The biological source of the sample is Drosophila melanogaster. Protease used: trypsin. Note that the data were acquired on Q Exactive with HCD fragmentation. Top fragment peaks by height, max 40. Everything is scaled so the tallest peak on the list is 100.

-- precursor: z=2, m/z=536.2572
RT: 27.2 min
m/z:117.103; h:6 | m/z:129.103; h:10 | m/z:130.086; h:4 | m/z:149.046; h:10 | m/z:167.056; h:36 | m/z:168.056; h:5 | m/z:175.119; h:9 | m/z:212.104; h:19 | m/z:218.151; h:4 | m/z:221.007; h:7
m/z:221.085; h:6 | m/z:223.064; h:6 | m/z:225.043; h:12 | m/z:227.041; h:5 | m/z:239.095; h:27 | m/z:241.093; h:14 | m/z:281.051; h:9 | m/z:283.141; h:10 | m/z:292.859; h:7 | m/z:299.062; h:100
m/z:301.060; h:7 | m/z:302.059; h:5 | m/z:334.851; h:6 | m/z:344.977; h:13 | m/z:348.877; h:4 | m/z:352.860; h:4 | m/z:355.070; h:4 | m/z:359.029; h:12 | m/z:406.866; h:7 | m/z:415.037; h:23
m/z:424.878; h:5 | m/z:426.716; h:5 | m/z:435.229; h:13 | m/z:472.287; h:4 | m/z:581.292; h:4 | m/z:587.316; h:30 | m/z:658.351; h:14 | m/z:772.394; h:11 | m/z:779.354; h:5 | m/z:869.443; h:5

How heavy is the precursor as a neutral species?
1070.500 Da, obtained as 2 × (m/z − 1.00728).

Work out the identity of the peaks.
y1 +R 175.12, y5 587.32, y6 +A 658.35, y7 +N 772.39, y8 +P 869.44, y8++ 435.23, y8-NH3++ 426.72

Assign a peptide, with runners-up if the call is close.
SDPNAPSIDR
Chance of being right: 99%

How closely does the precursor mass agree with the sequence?
Calculation gives m/z 536.2569, hence an error of +0.6 ppm.

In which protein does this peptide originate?
Transcription initiation factor TFIID subunit 5 (Taf5, P49846), residues 324 to 333.

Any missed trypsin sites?
Count: 0.